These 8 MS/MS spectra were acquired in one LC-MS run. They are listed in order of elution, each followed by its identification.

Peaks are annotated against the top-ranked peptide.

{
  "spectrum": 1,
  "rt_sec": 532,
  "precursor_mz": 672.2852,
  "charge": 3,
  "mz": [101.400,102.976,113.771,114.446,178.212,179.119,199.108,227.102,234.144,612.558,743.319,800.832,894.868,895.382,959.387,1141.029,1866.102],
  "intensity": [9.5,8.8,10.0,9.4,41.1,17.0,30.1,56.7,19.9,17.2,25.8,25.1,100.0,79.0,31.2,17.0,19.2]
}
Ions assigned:
234.144  y2
743.319  y13^2
800.832  y14^2
894.868  y16^2
959.387  y17^2
227.102  b2
199.108  a2
895.382  y16^2 13C
Call: PESTDSGNTHQTHMEESK
Estimated confidence: highly likely
Elemental formula: C79H123N25O35S; Cleavages seen: 5 of 17; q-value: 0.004

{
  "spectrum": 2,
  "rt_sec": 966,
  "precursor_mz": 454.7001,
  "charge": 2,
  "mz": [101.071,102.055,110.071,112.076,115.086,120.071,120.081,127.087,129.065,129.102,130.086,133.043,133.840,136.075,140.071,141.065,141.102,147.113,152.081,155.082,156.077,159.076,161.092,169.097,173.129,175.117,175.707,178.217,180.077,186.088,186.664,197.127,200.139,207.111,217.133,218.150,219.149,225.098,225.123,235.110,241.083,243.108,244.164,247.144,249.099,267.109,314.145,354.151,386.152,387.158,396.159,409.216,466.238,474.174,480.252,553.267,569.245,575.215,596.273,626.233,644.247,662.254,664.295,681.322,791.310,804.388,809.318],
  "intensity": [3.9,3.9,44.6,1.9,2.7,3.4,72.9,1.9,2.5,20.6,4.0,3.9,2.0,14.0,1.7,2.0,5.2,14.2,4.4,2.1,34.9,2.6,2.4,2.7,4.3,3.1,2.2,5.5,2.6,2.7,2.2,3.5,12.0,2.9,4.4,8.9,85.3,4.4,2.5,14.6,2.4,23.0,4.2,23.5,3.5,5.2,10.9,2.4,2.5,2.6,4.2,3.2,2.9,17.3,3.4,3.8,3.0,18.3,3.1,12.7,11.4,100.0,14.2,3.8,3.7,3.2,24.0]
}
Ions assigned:
156.077  y1
243.108  y2
314.145  y3
474.174  y4
575.215  y5
662.254  y6
809.318  y7
247.144  b2
225.098  y2-H2O
644.247  y6-H2O
791.310  y7-H2O
396.159  y7-H2O^2
219.149  a2
141.065  internal-AS-H2O
159.076  internal-AS
207.111  internal-FS-CO
235.110  internal-FS
110.071  imm H
120.081  imm F
133.043  imm C(cam)
Call: VFSTC[Carbamidomethyl]ASH
Estimated confidence: highly likely
Elemental formula: C38H57N11O13S; Cleavages seen: 7 of 7

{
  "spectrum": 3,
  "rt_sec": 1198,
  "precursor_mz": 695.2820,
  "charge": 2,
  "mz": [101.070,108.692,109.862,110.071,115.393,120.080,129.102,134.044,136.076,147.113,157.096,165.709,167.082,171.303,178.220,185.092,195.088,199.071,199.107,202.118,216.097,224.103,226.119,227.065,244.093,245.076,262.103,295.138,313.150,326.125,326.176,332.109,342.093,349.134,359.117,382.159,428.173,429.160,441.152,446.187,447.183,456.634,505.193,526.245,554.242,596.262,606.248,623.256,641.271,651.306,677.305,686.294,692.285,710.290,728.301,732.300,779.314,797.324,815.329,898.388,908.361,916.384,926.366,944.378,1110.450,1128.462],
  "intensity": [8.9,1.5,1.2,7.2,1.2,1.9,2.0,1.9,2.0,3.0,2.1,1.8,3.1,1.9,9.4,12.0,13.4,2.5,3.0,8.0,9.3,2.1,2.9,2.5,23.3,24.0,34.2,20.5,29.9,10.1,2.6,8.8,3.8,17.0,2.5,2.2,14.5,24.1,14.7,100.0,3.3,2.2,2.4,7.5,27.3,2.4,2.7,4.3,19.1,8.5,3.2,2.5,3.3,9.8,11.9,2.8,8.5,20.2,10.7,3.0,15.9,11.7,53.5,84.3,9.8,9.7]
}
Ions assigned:
134.044  y1
262.103  y2
349.134  y3
446.187  y4
195.088  b2
326.125  b3
441.152  b4
554.242  b5
641.271  b6
728.301  b7
815.329  b8
944.378  b9
1128.462  b11
244.093  y2-H2O
245.076  y2-NH3
332.109  y3-NH3
428.173  y4-H2O
429.160  y4-NH3
623.256  b6-H2O
710.290  b7-H2O
797.324  b8-H2O
926.366  b9-H2O
1110.450  b11-H2O
526.245  a5
916.384  a9
157.096  internal-PS-CO
167.082  internal-PS-H2O
185.092  internal-PS
216.097  internal-SQ
295.138  internal-PSQ-H2O
313.150  internal-PSQ
447.183  internal-MDLS
101.070  imm Q
110.071  imm H
Call: GHMDLSSSEPSQD
Estimated confidence: almost certain
Elemental formula: C54H84N16O25S; Cleavages seen: 11 of 12; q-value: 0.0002

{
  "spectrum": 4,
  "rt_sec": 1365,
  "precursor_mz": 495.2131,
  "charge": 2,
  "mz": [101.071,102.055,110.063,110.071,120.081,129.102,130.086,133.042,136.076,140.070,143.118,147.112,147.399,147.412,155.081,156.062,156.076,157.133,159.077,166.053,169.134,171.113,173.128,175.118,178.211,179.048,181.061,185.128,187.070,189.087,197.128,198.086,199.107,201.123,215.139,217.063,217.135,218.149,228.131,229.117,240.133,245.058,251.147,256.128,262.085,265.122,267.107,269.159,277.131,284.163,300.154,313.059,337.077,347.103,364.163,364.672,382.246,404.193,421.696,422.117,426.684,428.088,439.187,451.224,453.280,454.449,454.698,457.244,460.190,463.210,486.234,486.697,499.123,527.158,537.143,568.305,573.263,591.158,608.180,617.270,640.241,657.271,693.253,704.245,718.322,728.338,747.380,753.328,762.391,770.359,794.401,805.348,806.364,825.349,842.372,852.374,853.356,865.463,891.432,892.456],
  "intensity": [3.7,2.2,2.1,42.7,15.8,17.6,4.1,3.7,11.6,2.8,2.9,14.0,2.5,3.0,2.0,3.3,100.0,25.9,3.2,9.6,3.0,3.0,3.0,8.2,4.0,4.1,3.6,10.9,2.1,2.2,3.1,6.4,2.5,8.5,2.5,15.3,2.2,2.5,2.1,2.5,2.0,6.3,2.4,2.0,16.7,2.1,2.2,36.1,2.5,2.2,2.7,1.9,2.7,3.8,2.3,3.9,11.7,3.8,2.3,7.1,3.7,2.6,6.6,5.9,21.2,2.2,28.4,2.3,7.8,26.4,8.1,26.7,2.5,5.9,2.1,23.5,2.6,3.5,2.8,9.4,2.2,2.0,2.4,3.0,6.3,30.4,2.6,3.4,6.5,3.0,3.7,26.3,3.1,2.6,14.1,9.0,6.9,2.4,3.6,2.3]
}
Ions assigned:
156.076  y1
269.159  y2
382.246  y3
453.280  y4
568.305  y5
728.338  y6
364.672  y6^2
842.372  y7
421.696  y7^2
262.085  b2
422.117  b3
537.143  b4
608.180  b5
251.147  y2-H2O
825.349  y7-NH3
198.086  b2-CH4SO
245.058  b2-NH3
591.158  b5-NH3
657.271  b6-CH4SO
704.245  b6-NH3
770.359  b7-CH4SO
463.210  prec-CH4SO^2
486.697  prec-NH3^2
157.133  internal-AL-CO
159.077  internal-DA-CO
185.128  internal-AL
187.070  internal-DA
300.154  internal-DAL
347.103  internal-C[Carbamidomethyl]DA
460.190  internal-C[Carbamidomethyl]DAL
110.071  imm H
133.042  imm C(cam)
Call: M[Oxidation]NC[Carbamidomethyl]DALLH
Estimated confidence: almost certain
Elemental formula: C39H64N12O14S2; Cleavages seen: 7 of 7; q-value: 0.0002

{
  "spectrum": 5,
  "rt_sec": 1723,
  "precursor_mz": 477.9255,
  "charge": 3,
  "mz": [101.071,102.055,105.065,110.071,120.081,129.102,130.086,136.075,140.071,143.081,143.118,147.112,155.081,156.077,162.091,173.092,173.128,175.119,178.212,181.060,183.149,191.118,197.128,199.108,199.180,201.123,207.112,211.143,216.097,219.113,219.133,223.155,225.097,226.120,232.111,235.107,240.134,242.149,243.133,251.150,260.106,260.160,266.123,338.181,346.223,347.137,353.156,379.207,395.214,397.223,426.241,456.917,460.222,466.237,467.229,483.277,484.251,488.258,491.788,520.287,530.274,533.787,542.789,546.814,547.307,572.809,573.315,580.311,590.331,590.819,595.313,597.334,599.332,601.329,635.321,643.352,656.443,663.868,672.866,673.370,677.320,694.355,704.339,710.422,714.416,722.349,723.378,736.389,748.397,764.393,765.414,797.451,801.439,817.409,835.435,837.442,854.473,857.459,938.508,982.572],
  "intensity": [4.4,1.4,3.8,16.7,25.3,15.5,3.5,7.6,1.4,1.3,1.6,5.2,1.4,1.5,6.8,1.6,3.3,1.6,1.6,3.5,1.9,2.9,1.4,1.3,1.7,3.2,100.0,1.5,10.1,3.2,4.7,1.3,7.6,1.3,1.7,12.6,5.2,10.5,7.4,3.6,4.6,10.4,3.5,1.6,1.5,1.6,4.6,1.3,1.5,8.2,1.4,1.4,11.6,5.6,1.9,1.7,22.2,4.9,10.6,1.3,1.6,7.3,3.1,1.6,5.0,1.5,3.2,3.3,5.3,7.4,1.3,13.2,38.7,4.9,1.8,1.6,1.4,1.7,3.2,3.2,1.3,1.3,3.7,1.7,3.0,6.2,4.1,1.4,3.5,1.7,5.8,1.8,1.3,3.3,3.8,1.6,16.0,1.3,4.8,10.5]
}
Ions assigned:
260.160  y2
397.223  y3
484.251  y4
597.334  y5
710.422  y6
797.451  y7
854.473  y8
982.572  y9
491.788  y9^2
599.332  y11^2
672.866  y12^2
235.107  b2
635.321  b6
722.349  b7
835.435  b8
242.149  y2-H2O
243.133  y2-NH3
379.207  y3-H2O
466.237  y4-H2O
467.229  y4-NH3
580.311  y5-NH3
837.442  y8-NH3
483.277  y9-NH3^2
546.814  y10-H2O^2
547.307  y10-NH3^2
590.331  y11-H2O^2
590.819  y11-NH3^2
663.868  y12-H2O^2
704.339  b7-H2O
817.409  b8-H2O
207.112  a2
694.355  a7
173.128  internal-SL-CO
201.123  internal-SL
216.097  internal-SQ
225.097  internal-SH
266.123  internal-HQ
338.181  internal-ISH
353.156  internal-SHQ
101.071  imm Q
110.071  imm H
120.081  imm F
673.370  y12^2 13C
Call: SFSQKGSLISHQL
Estimated confidence: almost certain
Elemental formula: C63H102N18O20; Cleavages seen: 10 of 12; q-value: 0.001

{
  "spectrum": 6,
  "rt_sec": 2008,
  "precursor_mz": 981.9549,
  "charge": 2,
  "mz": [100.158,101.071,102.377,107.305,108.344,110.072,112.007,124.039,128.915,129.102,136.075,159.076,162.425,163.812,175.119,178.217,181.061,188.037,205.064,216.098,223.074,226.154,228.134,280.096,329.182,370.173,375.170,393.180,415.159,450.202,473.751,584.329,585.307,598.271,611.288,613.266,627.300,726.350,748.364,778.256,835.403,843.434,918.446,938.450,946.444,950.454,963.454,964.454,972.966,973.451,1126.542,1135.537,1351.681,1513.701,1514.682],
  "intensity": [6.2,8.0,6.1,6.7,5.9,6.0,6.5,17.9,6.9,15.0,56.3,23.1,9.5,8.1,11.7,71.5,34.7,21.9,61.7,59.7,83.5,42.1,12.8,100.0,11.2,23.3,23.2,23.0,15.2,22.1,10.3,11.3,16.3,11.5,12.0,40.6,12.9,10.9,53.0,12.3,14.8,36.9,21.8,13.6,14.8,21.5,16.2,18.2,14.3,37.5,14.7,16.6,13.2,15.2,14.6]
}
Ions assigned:
223.074  y2
280.096  y3
393.180  y4
450.202  y5
613.266  y6
159.076  b2
843.434  b9
1135.537  b11
1513.701  b14
205.064  y2-H2O
216.098  y3-CH4SO
329.182  y4-CH4SO
375.170  y4-H2O
370.173  b5-H2O
226.154  internal-PK
228.134  internal-GLG
585.307  internal-PKMVE
748.364  internal-PKMVEY
101.071  imm Q
136.075  imm Y
1514.682  b14 13C
Call: GTTGAPKMVEYSQYGLGM[Oxidation]G
Estimated confidence: highly likely
Elemental formula: C84H131N21O29S2; Cleavages seen: 8 of 18; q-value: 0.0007

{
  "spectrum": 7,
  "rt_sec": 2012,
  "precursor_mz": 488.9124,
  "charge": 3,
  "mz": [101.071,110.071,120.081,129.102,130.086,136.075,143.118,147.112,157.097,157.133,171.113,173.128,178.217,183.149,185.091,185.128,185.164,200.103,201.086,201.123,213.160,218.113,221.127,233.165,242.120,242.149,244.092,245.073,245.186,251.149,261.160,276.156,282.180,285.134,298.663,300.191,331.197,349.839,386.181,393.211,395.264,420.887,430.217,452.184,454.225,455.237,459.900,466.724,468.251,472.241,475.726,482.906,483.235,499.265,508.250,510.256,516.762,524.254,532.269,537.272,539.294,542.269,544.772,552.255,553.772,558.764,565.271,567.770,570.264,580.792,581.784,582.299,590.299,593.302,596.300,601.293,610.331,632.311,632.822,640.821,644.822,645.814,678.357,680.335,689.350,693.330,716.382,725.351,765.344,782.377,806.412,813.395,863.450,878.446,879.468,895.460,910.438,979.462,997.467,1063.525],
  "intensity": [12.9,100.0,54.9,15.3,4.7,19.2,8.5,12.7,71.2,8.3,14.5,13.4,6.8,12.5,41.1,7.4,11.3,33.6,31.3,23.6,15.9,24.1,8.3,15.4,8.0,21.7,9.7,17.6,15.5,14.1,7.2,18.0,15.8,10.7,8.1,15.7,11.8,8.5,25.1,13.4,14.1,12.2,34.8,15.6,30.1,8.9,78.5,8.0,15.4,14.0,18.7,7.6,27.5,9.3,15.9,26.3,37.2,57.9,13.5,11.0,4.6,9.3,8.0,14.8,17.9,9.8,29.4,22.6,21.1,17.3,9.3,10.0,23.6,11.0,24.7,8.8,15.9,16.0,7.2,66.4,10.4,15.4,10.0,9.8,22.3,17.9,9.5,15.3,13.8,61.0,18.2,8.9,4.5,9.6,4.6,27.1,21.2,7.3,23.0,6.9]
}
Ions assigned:
218.113  y2
331.197  y3
468.251  y4
539.294  y5
610.331  y6
725.351  y7
782.377  y8
895.460  y9
516.762  y10^2
590.299  y11^2
640.821  y12^2
689.350  y13^2
459.900  y13^3
185.091  b2
570.264  b5
997.467  b10
567.770  b11^2
200.103  y2-H2O
201.086  y2-NH3
593.302  y6-NH3
765.344  y8-NH3
878.446  y9-NH3
508.250  y10-NH3^2
581.784  y11-NH3^2
632.311  y12-NH3^2
680.335  y13-H2O^2
552.255  b5-H2O
979.462  b10-H2O
558.764  b11-H2O^2
157.097  a2
542.269  a5
482.906  prec-H2O^3
483.235  prec-NH3^3
143.118  internal-LG-CO
171.113  internal-LG
242.149  internal-LQ
244.092  internal-GDA
251.149  internal-HL
285.134  internal-FH
386.181  internal-TFH
455.237  internal-FHLG
499.265  internal-TFHL
101.071  imm Q
110.071  imm H
120.081  imm F
632.822  y12-NH3^2 13C
Call: SPTFHLGDAAHLQA
Estimated confidence: almost certain
Elemental formula: C65H97N19O20; Cleavages seen: 12 of 13; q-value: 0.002

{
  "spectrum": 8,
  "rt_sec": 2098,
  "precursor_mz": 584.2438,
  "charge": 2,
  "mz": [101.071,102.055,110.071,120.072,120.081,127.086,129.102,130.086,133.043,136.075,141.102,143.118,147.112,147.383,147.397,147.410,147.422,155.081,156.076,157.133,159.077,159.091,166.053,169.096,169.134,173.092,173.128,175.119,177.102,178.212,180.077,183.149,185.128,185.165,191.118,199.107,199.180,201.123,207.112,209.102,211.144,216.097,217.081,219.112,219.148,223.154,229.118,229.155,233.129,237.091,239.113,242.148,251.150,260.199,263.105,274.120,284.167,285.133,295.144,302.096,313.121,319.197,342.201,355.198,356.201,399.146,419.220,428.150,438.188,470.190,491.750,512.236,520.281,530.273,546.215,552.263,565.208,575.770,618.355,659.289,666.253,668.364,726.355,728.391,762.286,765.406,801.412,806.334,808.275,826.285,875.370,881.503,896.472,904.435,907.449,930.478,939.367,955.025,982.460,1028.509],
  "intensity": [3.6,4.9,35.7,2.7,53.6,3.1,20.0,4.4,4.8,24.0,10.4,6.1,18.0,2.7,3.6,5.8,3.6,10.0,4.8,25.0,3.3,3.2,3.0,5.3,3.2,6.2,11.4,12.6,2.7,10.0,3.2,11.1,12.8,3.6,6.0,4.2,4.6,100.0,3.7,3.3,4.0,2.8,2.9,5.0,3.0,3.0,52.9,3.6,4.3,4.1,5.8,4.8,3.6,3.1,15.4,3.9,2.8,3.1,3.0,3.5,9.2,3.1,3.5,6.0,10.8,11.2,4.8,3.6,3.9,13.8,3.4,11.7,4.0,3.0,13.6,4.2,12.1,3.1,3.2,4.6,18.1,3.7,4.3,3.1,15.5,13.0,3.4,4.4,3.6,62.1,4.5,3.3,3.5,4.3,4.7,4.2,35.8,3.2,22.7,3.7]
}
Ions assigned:
428.150  y3
565.208  y4
666.253  y5
826.285  y6
939.367  y7
470.190  y7^2
229.118  b2
342.201  b3
217.081  y2-CH4SO
762.286  y6-CH4SO
808.275  y6-H2O
875.370  y7-CH4SO
438.188  y7-CH4SO^2
201.123  a2
239.113  internal-TH
274.120  internal-IC[Carbamidomethyl]
285.133  internal-HF
399.146  internal-C[Carbamidomethyl]TH
546.215  internal-C[Carbamidomethyl]THF
110.071  imm H
120.081  imm F
133.043  imm C(cam)
Call: DLIC[Carbamidomethyl]THFM[Oxidation]D
Estimated confidence: almost certain
Elemental formula: C49H74N12O17S2; Cleavages seen: 5 of 8; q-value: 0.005

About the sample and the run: Sample details: run type: standard; material: synthetic tryptic peptide pool. For these measurements the instrument was Orbitrap Fusion ETD and fragmentation was done by HCD. Material: synthetic peptides.